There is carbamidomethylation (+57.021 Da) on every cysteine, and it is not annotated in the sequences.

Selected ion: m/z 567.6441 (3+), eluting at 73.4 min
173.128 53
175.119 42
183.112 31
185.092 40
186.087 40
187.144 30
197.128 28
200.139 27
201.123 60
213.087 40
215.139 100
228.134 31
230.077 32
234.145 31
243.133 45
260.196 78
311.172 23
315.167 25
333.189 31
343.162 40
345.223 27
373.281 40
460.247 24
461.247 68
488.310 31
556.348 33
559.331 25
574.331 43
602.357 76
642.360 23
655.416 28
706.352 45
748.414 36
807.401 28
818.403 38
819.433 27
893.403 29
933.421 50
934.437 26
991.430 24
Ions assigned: y1 +R = 175.119, y3 +TG = 333.189, y4 +Q = 461.247, y5 +I = 574.331, y7 +DE = 818.403, y8 +N(deam) = 933.421, b6 = 556.348, b7 +V = 655.416
Best candidate: GKGTLVVLN(deam)DEIQTGR
Certainty: very strong
Formula: C72H125N21O26
Error: +0.0 ppm
Matched intensity: 22%
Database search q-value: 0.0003
Protein: Periplasmic L-asparaginase II (ansB, Q1LN10)
Protein's organism: Cupriavidus metallidurans
Precursor neutral mass: 1699.910 Da
Order taken from the database: G1-V6, D10-E11, T14-G15

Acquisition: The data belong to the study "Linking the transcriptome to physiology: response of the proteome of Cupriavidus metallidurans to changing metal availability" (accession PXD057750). Sample species: Cupriavidus metallidurans CH34. Sample details: medium: Tris-buffered mineral salt medium with sodium gluconate. The proteins were cleaved with trypsin. Spectra were acquired by HCD fragmentation; the instrument was Orbitrap Exploris 480.